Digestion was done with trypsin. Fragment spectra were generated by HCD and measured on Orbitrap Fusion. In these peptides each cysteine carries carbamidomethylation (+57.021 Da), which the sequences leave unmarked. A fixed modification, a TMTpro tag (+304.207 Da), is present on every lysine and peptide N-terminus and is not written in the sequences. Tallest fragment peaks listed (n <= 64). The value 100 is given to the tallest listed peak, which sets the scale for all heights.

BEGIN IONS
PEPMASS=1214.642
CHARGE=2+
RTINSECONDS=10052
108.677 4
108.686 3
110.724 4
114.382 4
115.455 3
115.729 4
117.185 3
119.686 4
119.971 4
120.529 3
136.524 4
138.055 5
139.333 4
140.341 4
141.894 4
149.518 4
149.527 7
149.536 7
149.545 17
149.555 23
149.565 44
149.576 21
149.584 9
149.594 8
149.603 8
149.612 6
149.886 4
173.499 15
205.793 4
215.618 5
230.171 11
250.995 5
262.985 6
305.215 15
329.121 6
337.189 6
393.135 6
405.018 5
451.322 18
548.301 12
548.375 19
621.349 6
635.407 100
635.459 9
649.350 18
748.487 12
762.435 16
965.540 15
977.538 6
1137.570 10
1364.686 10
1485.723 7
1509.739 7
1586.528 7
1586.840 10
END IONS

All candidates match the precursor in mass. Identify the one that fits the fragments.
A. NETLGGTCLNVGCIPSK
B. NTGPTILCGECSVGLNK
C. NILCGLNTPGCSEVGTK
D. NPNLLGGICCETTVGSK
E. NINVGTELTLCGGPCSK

Candidate A, NETLGGTCLNVGCIPSK. b and y ions with a match: 8 for A, 1 for B, 1 for C, 1 for D and 1 for E.

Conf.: 0.99
Interpreted peaks:
mz,ion
635.407,y3
451.322,y1
649.350,b3
762.435,b4
965.540,y6
305.215,intact tag
748.487,y4
548.301,b2
1364.686,b10
621.349,a3